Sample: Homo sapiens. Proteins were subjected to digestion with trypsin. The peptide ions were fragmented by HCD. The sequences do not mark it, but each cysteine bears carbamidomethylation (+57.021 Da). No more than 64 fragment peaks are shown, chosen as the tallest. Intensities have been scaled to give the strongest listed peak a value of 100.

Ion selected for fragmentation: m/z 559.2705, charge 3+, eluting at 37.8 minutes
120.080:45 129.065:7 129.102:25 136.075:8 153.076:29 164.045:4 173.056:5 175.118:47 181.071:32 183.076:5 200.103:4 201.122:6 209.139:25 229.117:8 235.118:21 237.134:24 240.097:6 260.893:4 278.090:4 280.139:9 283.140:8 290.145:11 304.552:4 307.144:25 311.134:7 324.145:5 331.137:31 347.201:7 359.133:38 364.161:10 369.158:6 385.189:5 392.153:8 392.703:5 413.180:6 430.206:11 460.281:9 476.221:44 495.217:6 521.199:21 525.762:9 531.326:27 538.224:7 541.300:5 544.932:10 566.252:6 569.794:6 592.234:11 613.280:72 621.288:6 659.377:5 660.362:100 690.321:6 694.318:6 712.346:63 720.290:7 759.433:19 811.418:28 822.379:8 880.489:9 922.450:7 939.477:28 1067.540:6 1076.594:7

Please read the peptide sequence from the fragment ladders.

The precursor m/z of 559.2705 at charge 3+ translates to a neutral mass of 1674.790 Da.

y-ion series, C-terminus onward, starting at 19.018 (water plus a proton):
y1 175.118: +156.100 = R
y2 290.145: +115.027 = D
y3 476.221: +186.076 = W
y4 613.280: +137.059 = H
y5 712.346: +99.066 = V
y6 811.418: +99.072 = V
y7 939.477: +128.059 = Q
y8 1067.540: +128.063 = Q
Final y -> MH+: 608.26 = an unread stretch

b fragments, read from the N-terminus, starting with one proton (1.007):
b1 181.071: +180.064 = H with the terminal +43.01
b2 280.139: +99.068 = V
b4 538.224: +258.085 = perhaps E + E

The complement of y 1067.540 lies 71.04 from b 538.224: A

What the steps support is [Carbamyl]-HV[258.085]AQQVVHWDR; they leave the rest open.

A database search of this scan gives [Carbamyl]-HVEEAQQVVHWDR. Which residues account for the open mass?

EE accounts for the 258.085 gap (calc. 258.085).
Calculated mass 1674.786 Da; observed 1674.790 Da.

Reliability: 99%
Fragment assignments: a1 at 153.076, y1 at 175.118, b1 at 181.071, internal-AQ at 200.103, internal-VE-28 at 201.122, internal-VH-28 at 209.139, internal-VE at 229.117, internal-VH at 237.134, b2 at 280.139, y2 at 290.145, y4^2+ at 307.144, internal-HW at 324.145, b6^2+ at 369.158, y3 at 476.221, y8-17^2+ at 525.762, b4 at 538.224, y9^2+ at 569.794, y4 at 613.280, y11-17^2+ at 690.321, y5 at 712.346, b6-17 at 720.290, y6 at 811.418, y7-17 at 922.450, y7 at 939.477, y8 at 1067.540